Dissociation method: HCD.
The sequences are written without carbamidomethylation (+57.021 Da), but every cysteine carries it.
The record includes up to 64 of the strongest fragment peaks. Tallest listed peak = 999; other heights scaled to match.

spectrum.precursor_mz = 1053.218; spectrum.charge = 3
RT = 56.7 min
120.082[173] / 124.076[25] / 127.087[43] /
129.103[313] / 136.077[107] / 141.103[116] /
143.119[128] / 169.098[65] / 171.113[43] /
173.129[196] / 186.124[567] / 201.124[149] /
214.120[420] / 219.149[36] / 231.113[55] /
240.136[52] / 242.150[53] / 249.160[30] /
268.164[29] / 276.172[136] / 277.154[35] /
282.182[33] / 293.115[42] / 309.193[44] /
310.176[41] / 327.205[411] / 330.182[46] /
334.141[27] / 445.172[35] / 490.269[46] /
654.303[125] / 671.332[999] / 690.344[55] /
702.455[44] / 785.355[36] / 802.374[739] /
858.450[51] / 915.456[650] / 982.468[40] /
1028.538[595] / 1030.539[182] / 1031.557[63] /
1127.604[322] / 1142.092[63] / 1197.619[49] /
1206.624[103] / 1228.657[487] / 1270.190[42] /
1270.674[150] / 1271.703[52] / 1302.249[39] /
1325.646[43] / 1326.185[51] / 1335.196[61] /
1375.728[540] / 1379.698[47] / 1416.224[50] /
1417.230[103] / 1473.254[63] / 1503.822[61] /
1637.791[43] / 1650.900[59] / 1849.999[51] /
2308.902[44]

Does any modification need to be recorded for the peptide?
No reportable modification.

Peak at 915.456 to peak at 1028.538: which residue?
Gap: 113.082 | Match: leucine or isoleucine (L/I) | Residue mass: 113.084

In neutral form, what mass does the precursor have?
3156.632 Da, i.e. (m/z − 1.00728) × 3.

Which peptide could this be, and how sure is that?
NVLYEKEGEFVAQFKFTVLLMPNGPMR (99%)

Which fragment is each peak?
120.08 imm F; 136.08 imm Y; 143.12 internal-VA-CO; 171.11 internal-VA; 173.13 internal-TV-CO; 186.12 a2; 201.12 internal-TV; 214.12 b2; 249.16 internal-LY-CO; 276.17 internal-FK; 277.15 internal-LY; 293.12 internal-YE; 309.19 b3-H2O; 310.18 b3-NH3; 327.21 b3; 334.14 internal-GEF; 490.27 b4; 654.30 y6-NH3; 671.33 y6; 690.34 b12(2+); 785.36 y7-NH3; 802.37 y7; 858.45 b7-H2O; 915.46 y8; 1028.54 y9; 1127.60 y10; 1197.62 y21-NH3(2+); 1228.66 y11; 1326.19 y23-NH3(2+); 1375.73 y12; 1379.70 b12; 1416.22 y24(2+); 1503.82 y13; 1637.79 b14-NH3; 1650.90 y14; 1850.00 y16

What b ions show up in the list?
b2, b3, b4 and b12.

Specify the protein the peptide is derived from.
Proliferation-associated protein 2G4 (PA2G4, Q9UQ80), residues 306 to 332.

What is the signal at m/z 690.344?
The peak at m/z 690.344 is b12(2+): the first 12 residues (NVLYEKEGEFVA), charge 2+.

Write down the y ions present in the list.
y6, y7, y8, y9, y10, y11, y12, y13, y14, y16 and y24.